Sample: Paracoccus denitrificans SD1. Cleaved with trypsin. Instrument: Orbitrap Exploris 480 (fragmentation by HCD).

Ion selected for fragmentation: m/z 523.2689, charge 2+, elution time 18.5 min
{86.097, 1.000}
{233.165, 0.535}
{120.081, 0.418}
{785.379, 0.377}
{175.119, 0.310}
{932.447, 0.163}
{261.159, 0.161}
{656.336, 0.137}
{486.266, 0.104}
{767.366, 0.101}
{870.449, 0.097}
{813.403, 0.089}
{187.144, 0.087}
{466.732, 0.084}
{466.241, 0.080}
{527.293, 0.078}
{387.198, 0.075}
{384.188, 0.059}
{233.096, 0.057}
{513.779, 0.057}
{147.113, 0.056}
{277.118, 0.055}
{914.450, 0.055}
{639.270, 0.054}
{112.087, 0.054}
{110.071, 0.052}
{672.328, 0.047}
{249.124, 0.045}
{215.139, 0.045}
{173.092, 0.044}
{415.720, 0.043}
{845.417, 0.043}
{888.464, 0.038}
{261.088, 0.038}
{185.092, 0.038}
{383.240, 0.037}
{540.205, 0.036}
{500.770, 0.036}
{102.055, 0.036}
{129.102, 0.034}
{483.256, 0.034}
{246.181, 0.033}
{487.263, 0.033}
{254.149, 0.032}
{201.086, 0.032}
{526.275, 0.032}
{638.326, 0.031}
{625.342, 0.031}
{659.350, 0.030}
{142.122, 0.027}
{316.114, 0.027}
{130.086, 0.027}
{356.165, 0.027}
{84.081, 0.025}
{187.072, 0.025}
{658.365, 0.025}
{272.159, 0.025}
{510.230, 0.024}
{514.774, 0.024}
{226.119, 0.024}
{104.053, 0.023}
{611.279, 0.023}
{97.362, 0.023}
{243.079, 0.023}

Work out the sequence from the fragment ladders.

From precursor m/z 523.2689 and charge 2+, the neutral mass comes to 1044.523 Da.

y ions read from the C-terminal end; the starting point is water plus a proton (19.018):
y1 147.113: +128.095 = K
y2 246.181: +99.068 = V
y3 383.240: +137.059 = H
y5 527.293: +144.053 = possibly G + S
y6 656.336: +129.043 = E
y7 785.379: +129.043 = E
y8 932.447: +147.068 = F
Delta mass, final y ion to intact peptide (MH+): 113.08 = L/I

Putting the steps together: LFEE{144.053}HVK. This is not a full sequence. Leu and Ile weigh the same, so both are written L.

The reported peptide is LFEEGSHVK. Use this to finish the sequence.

144.053 Da is GS, whose residues add up to 144.053.
Its calculated mass is 1044.524 Da, and the precursor gives 1044.523.

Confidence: 0.99
Peaks accounted for: immonium K-NH3 (84.081) | immonium L/I (86.097) | immonium E (102.055) | immonium H (110.071) | immonium F (120.081) | y1-H2O (129.102) | y1-NH3 (130.086) | y1 (147.113) | EG internal (187.072) | a2 (233.165) | y2 (246.181) | FE-CO internal (249.124) | b2 (261.159) | FE internal (277.118) | EEG internal (316.114) | y3 (383.240) | y7-H2O++ (384.188) | y5 (527.293) | y6-H2O (638.326) | y6 (656.336) | y7-H2O (767.366) | y7 (785.379) | y8 (932.447)